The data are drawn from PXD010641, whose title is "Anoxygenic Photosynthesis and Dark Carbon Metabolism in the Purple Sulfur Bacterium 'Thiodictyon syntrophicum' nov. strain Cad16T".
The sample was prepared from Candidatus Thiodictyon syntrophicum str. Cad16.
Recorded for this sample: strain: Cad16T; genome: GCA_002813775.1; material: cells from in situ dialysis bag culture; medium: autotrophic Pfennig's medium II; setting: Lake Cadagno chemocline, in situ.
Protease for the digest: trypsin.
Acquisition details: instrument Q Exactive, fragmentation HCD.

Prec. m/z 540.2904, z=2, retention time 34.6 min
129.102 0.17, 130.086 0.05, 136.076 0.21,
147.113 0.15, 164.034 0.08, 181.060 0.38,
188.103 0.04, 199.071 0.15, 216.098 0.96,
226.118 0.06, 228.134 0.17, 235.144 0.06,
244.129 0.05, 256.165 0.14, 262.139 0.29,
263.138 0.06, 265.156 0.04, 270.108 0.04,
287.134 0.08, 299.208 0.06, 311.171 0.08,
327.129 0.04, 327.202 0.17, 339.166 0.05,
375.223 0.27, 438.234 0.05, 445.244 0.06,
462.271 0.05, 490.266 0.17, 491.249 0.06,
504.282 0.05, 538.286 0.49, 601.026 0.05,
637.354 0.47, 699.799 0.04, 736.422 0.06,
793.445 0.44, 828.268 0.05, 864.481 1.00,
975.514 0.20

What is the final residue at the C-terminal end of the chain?
K, that is, lysine.

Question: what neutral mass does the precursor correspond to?
(m/z − 1.00728) × 2 = 1078.566 Da.

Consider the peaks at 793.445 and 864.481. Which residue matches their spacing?
That is a gap of 71.036, so it matches alanine (A) (residue mass 71.037).

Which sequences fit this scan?
SQAGVVYLDK - 0.99

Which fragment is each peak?
129.102,y1-H2O
130.086,y1-NH3
136.076,immonium Y
147.113,y1
188.103,a2
199.071,b2-NH3
216.098,b2
228.134,internal AGV
235.144,internal VY-CO
244.129,y2-H2O
256.165,internal GVV
262.139,y2
263.138,internal VY
270.108,b3-NH3
287.134,b3
327.129,b4-NH3
327.202,internal AGVV
375.223,y3
491.249,internal VYLD
538.286,y4
637.354,y5
736.422,y6
793.445,y7
864.481,y8
975.514,y9-NH3

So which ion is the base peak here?
m/z 864.481 is due to y8, that is, the last 8 residues (AGVVYLDK), charge 1+.

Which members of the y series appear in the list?
y1, y2, y3, y4, y5, y6, y7 and y8.

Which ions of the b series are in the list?
b2 and b3.